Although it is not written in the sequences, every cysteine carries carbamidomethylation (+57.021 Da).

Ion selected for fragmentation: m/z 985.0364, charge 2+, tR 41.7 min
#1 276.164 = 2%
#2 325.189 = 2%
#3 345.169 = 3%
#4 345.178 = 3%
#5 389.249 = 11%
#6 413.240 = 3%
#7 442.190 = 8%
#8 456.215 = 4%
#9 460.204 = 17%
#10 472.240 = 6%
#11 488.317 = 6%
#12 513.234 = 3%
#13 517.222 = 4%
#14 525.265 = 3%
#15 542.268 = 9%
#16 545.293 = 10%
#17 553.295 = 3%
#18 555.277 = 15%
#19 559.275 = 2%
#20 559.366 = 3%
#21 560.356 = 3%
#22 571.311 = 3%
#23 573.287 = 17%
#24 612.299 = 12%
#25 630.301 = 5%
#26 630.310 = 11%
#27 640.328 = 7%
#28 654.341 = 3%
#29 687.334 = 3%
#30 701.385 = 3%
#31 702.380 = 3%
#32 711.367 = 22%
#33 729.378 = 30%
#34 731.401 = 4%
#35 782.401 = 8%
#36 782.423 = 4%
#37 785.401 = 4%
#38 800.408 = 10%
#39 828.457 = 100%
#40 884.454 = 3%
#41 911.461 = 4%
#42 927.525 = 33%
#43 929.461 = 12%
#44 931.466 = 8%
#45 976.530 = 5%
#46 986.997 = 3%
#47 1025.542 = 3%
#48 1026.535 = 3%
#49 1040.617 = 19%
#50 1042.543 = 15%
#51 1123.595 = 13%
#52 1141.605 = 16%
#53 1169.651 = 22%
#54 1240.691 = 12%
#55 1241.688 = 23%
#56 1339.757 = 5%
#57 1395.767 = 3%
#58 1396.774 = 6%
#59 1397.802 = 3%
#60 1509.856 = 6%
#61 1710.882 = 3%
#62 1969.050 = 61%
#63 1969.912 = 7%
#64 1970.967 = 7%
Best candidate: ASVSDIGVAEIVPGDAVLTR - 99%
Elemental formula: C85H145N23O30 | Bonds covered: 14 of 19 | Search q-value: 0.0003 | Taxon: Caulobacter vibrioides | Order taken from the database: A1-S4, G14-D15, T19-R20
Peak identities:
m/z 276.164: y2
m/z 389.249: y3
m/z 488.317: y4
m/z 559.366: y5
m/z 731.401: y7
m/z 828.457: y8
m/z 927.525: y9
m/z 1040.617: y10
m/z 1169.651: y11
m/z 1240.691: y12
m/z 1339.757: y13
m/z 1396.774: y14
m/z 1509.856: y15
m/z 345.178: b4
m/z 460.204: b5
m/z 573.287: b6
m/z 630.310: b7
m/z 729.378: b8
m/z 800.408: b9
m/z 929.461: b10
m/z 1042.543: b11
m/z 1141.605: b12
m/z 442.190: b5-H2O
m/z 555.277: b6-H2O
m/z 612.299: b7-H2O
m/z 711.367: b8-H2O
m/z 782.401: b9-H2O
m/z 911.461: b10-H2O
m/z 1123.595: b12-H2O
m/z 545.293: a6
m/z 701.385: a8
m/z 976.530: p-NH3++
m/z 1969.050: p
m/z 413.240: VAEI internal
m/z 553.295: PGDAVL internal

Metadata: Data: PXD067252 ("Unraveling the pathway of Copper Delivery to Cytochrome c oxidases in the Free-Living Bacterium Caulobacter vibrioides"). The sample derives from Caulobacter vibrioides NA1000. Sample conditions: strain: NA1000; material: whole cells. Proteins were subjected to digestion with trypsin. Analysis was carried out on timsTOF Pro.